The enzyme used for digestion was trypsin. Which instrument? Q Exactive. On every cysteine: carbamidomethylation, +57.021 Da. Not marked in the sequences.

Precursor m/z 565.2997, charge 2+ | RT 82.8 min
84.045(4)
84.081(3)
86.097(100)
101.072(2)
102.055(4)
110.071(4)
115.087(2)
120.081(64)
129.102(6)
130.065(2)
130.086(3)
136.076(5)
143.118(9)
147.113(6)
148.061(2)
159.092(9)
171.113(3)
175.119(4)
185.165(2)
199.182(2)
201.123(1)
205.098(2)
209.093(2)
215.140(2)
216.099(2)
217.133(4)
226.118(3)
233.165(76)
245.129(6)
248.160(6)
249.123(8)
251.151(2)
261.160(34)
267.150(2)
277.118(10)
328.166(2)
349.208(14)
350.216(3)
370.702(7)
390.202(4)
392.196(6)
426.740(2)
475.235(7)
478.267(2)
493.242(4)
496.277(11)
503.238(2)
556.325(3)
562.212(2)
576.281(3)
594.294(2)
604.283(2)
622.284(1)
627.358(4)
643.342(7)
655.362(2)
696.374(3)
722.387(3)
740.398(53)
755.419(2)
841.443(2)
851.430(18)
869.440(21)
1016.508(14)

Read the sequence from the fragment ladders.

With m/z 565.2997 and charge 2+, the precursor has a neutral mass of 1128.585 Da.

The y ladder begins at 19.018 (water plus a proton) and is read from the C-terminus:
y1 147.113: +128.095 = K
y2 248.160: +101.047 = T
y3 349.208: +101.048 = T
y4 496.277: +147.069 = F
y5 643.342: +147.065 = F
y6 740.398: +97.056 = P
y7 869.440: +129.042 = E
y8 1016.508: +147.068 = F
Step from the final y ion to the whole peptide (MH+): 113.08 = L/I

In the b series, reading runs from the N-terminus and begins at a proton (1.007):
b2 261.160: +260.153 = possibly F + L/I
b3 390.202: +129.042 = E

The match is IFEPFFTTK (calculated mass 1128.586 Da). Caveat: nothing in these steps tells L from I.

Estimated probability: 99%
Fragment matches:
  84.045 imm(E-H2O)
  84.081 imm(K-NH3)
  86.097 imm(L/I)
  102.055 imm(E)
  120.081 imm(F)
  129.102 y1-H2O+
  130.086 y1-NH3+
  147.113 y1+
  217.133 int. PF-CO
  233.165 a2+
  245.129 int. PF
  248.160 y2+
  249.123 int. FT
  261.160 b2+
  277.118 int. FE
  349.208 y3+
  370.702 y6++
  390.202 b3+
  392.196 int. PFF
  478.267 y4-H2O+
  493.242 int. PFFT
  496.277 y4+
  594.294 int. PFFTT
  643.342 y5+
  722.387 y6-H2O+
  740.398 y6+
  851.430 y7-H2O+
  869.440 y7+
  1016.508 y8+